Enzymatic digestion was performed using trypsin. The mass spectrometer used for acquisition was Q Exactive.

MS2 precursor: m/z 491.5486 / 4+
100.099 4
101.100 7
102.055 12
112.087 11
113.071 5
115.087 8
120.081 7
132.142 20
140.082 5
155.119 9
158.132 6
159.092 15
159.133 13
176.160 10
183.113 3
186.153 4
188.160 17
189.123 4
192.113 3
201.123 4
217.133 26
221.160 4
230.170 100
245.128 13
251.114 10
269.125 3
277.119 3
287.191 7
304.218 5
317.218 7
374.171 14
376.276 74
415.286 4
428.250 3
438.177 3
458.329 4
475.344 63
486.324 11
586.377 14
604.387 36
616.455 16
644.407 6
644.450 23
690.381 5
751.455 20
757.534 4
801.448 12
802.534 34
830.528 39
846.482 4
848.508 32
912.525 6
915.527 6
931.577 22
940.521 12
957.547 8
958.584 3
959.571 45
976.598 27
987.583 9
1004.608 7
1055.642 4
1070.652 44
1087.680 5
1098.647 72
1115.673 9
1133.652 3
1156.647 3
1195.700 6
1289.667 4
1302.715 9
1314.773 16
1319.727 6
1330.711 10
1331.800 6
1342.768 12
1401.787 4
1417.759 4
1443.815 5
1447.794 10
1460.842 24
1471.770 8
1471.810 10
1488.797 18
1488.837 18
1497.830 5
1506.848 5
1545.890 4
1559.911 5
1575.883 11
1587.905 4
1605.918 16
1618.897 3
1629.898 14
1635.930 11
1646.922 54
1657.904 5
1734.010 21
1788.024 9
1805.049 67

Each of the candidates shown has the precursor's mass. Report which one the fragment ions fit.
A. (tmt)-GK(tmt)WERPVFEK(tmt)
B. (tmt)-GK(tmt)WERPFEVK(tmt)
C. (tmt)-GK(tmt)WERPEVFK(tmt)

B.

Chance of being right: 99%
Fragment matches: Imm-E (102.055); Imm-R-NH3 (112.087); Imm-F (120.081); Imm-W (159.092); int. PF-CO (217.133); tag ion (230.170); int. PF (245.128); int. FE (277.119); b1+ (287.191); int. PFE (374.171); y1+ (376.276); y2+ (475.344); y3-H2O+ (586.377); y3+ (604.387); a2+ (616.455); b2+ (644.450); y4+ (751.455); a3+ (802.534); b3+ (830.528); y5+ (848.508); a4+ (931.577); b4+ (959.571); y6-NH3+ (987.583); y6+ (1004.608); a5+ (1087.680); b5-NH3+ (1098.647); b5+ (1115.673); y7+ (1133.652); b6-NH3+ (1195.700); y8-NH3+ (1302.715); y8+ (1319.727); b7-NH3+ (1342.768); a8+ (1460.842); b8-NH3+ (1471.810); b8+ (1488.837); a9+ (1559.911); b9+ (1587.905)